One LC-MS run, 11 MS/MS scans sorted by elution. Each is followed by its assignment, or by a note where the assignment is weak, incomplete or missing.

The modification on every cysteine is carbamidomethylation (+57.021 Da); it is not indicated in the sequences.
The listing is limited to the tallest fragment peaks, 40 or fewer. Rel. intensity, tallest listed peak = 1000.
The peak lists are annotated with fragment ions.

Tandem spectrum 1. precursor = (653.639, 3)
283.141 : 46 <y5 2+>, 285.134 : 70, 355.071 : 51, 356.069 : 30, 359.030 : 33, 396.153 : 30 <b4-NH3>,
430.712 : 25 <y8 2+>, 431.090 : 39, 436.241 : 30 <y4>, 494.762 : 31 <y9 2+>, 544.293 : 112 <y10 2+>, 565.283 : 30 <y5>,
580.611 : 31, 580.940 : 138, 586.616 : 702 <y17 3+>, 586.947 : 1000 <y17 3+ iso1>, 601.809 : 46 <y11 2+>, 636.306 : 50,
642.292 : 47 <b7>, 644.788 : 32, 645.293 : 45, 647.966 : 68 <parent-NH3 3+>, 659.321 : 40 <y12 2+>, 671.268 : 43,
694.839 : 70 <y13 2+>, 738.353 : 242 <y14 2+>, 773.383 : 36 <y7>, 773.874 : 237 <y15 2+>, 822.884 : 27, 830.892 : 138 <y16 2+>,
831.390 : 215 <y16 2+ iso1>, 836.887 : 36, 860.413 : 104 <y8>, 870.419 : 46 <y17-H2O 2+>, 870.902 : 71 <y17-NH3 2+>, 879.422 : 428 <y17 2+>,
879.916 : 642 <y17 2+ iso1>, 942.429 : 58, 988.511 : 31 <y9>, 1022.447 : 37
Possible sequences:
#1 SNPNASADDVKSHAESTTK - 0.99
Elemental formula: C78H127N25O34
Source protein: Uncharacterized protein (MXAN_2455, Q1D9J7)
Observed mass: 1957.895 Da

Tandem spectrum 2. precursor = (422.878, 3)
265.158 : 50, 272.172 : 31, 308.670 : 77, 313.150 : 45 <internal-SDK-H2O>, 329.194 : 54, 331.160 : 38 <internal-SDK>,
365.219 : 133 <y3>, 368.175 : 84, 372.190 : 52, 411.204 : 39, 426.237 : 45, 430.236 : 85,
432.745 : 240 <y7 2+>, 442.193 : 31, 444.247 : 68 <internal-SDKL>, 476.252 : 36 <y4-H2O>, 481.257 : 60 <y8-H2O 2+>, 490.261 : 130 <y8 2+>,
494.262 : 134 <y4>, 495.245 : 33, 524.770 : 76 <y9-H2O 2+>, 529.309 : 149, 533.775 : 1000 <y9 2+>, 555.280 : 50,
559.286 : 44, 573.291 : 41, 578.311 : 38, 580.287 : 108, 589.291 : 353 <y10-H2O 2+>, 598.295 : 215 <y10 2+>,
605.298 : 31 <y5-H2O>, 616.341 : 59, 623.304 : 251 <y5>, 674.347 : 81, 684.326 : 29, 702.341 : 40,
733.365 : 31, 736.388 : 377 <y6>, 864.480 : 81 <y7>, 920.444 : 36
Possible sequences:
#1 AESDKLEEFAK - 0.99
Elemental formula: C55H87N13O21
Source protein: Aspartate--tRNA(Asp/Asn) ligase (aspS, Q1D3C3)
Observed mass: 1265.612 Da

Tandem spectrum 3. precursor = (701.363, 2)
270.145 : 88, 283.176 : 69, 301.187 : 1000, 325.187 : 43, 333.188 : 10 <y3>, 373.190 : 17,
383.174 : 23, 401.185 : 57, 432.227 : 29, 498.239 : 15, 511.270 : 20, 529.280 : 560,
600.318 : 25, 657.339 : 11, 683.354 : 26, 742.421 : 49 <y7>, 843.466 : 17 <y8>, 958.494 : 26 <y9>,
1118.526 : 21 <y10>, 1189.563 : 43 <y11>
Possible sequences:
#1 LVACDTPQALASR - 0.90
Elemental formula: C58H100N18O20S
Source protein: Daunorubicin resistance ABC transporter, ATP-binding subunit (MXAN_5317, Q1D1K5)
Observed mass: 1400.711 Da

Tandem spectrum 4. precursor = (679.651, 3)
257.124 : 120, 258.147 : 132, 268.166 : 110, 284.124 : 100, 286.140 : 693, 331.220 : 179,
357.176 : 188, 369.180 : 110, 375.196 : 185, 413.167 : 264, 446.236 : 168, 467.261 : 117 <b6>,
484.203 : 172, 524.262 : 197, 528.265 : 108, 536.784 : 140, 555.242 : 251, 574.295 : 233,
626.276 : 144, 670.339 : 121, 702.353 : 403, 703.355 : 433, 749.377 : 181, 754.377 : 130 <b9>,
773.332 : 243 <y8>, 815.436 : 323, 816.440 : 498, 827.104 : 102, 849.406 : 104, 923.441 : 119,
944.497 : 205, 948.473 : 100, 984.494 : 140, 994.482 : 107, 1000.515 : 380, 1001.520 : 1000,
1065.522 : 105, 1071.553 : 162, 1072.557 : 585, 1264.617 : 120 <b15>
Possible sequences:
#1 GAAPVASAEPAAEAAPEGEAAAE - 0.60
Observed mass: 2035.931 Da
Likely co-fragmented peptide: DGLAGQLQQAEAR, 2+, precursor 678.85. Ions: 286.140 b3, 357.176 b4, 375.196 y3, 446.236 y4, 574.295 y5, 702.353 y6, 815.436 y7, 1000.515 y9, 1071.553 y10

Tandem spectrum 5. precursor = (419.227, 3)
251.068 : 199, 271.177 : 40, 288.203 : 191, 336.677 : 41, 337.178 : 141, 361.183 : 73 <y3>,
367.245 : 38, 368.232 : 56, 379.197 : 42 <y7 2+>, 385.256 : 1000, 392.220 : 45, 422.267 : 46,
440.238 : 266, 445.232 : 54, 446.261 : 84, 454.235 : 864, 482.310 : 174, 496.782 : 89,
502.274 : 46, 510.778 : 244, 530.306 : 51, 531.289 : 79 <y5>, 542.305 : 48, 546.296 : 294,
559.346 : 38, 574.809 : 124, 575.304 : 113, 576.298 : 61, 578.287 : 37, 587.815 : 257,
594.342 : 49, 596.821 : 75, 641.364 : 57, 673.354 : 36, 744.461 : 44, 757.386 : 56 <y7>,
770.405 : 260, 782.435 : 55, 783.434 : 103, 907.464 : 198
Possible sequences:
#1 VSAQLPEAVADR - 0.90
Elemental formula: C53H90N16O19
Source protein: NADH-quinone oxidoreductase subunit C (nuoC, A0A4Y6CT84)
Observed mass: 1254.659 Da

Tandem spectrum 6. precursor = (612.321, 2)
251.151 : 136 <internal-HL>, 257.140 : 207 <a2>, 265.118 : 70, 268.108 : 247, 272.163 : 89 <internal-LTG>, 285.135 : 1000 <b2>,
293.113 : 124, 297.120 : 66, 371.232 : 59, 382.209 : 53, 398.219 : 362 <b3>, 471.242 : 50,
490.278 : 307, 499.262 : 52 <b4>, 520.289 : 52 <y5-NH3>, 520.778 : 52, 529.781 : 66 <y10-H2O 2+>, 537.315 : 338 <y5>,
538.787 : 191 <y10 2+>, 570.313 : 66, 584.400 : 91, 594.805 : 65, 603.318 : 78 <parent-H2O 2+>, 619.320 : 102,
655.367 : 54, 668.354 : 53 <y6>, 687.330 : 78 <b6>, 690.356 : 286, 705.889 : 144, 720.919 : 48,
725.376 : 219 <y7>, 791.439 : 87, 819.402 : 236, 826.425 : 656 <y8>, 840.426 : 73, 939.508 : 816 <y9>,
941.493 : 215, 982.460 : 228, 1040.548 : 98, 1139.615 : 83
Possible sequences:
#1 FHLTGMPPAPR - 0.99
Elemental formula: C56H86N16O13S
Source protein: Chaperone protein DnaK (dnaK, A0AAE6KSK2)
Observed mass: 1222.627 Da
Likely co-fragmented peptide: ELYEAEPAFR, 2+, precursor 612.80. Ions: 490.278 y4, 619.320 y5, 690.356 y6, 819.402 y7, 982.460 y8

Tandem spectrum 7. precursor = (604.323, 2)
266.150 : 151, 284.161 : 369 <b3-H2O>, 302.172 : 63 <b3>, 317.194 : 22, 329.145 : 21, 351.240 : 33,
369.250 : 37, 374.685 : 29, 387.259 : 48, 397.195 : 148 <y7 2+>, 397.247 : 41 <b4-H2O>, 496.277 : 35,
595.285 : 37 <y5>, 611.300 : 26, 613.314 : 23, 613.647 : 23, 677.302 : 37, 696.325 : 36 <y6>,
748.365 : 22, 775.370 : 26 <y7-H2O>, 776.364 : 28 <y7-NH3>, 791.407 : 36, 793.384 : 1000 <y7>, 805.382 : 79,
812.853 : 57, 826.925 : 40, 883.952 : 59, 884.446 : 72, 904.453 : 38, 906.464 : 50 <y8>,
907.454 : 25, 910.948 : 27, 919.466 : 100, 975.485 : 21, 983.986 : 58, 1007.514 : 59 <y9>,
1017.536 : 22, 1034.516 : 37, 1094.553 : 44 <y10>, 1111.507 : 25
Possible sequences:
#1 LSTIPTSFGER - 0.90
Elemental formula: C53H86N14O18
Source protein: protein-secreting ATPase (gspE, Q1D9E1)
Observed mass: 1206.631 Da

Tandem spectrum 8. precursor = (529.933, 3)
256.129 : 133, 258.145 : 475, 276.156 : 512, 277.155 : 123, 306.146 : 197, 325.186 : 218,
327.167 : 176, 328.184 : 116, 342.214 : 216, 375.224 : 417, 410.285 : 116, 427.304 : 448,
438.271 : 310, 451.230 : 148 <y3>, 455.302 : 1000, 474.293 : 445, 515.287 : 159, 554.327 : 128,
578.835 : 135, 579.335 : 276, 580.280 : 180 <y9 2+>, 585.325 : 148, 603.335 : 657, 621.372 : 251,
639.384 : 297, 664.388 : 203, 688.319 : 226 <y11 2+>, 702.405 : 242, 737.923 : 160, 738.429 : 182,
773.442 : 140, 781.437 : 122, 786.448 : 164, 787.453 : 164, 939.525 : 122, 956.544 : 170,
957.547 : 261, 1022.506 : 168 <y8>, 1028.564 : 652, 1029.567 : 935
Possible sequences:
#1 VISEHGLNTWFER - 0.90
Elemental formula: C72H106N20O21
Source protein: UDP-N-acetylglucosamine 2-epimerase (MXAN_1101, Q1DDB2)
Observed mass: 1586.777 Da

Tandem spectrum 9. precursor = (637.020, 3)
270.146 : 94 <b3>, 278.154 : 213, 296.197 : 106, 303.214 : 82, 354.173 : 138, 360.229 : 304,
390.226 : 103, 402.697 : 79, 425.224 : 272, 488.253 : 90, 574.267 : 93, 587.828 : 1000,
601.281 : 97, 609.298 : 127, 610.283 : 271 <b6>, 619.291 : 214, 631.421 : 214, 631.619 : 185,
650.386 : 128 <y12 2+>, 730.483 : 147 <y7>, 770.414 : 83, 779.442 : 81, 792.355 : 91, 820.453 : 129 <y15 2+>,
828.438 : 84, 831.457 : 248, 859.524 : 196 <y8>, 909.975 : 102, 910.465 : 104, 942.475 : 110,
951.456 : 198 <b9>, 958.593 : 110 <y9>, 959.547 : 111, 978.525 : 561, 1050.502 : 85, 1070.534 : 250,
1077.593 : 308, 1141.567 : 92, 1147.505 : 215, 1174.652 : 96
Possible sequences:
#1 TPAPDQPPFVEVGSIVKK - 0.90
Elemental formula: C88H141N21O26
Source protein: Biotin carboxyl carrier protein of acetyl-CoA carboxylase (accB, Q1D0B8)
Observed mass: 1908.038 Da
Likely co-fragmented peptide: VPVFNTVAEAVK, 2+, precursor 637.37. Ions: 296.197 b3, 831.457 y8, 978.525 y9, 1077.593 y10, 1174.652 y11

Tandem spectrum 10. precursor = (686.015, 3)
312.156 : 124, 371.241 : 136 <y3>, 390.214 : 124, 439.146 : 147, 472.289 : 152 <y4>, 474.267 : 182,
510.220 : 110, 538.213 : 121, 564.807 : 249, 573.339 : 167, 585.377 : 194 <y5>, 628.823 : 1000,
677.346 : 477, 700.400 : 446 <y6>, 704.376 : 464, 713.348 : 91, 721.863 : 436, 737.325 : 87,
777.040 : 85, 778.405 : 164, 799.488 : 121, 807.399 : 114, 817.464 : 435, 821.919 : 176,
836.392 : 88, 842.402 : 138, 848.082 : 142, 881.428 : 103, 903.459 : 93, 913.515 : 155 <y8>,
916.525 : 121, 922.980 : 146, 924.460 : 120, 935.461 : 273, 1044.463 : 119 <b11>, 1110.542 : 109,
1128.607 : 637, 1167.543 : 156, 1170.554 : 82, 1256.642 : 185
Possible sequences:
#1 GSGTQDAQAIDVNVDLTPVR - 0.90
Elemental formula: C85H142N26O33
Source protein: AsmA family protein (MXAN_0182, Q1DFV8)
Observed mass: 2055.023 Da

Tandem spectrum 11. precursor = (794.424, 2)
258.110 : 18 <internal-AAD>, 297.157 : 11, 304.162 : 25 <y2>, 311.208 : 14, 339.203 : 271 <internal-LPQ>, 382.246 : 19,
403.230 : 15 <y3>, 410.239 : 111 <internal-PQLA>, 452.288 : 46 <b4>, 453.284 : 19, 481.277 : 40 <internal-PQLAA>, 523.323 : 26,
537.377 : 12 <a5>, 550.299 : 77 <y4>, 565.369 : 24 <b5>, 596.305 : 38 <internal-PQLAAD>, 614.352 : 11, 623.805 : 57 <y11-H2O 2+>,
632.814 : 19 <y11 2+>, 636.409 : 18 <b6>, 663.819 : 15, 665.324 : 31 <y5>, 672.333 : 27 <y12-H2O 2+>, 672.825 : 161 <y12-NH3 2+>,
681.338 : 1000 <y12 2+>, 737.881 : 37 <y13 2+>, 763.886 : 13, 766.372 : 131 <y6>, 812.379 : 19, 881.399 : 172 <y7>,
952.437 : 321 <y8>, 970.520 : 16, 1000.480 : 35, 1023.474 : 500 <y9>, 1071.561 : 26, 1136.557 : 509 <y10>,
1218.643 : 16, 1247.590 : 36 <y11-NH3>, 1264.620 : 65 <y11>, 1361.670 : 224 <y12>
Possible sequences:
#1 ILPQLAADTDFVER - 0.99
Elemental formula: C71H114N18O23
Source protein: Serine/threonine protein kinase (MXAN_6570, Q1CY31)
Observed mass: 1586.833 Da

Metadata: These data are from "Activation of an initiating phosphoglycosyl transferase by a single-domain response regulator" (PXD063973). The sample comes from Myxococcus xanthus DK 1622. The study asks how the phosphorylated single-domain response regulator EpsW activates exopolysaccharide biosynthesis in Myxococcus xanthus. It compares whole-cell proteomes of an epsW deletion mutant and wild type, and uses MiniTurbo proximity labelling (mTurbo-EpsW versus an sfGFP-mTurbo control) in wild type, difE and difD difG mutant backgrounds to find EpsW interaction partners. Sample details: strain: DK1622 background; material: cells. The sample was digested using trypsin. MS/MS on Orbitrap Exploris 480, fragmentation by HCD.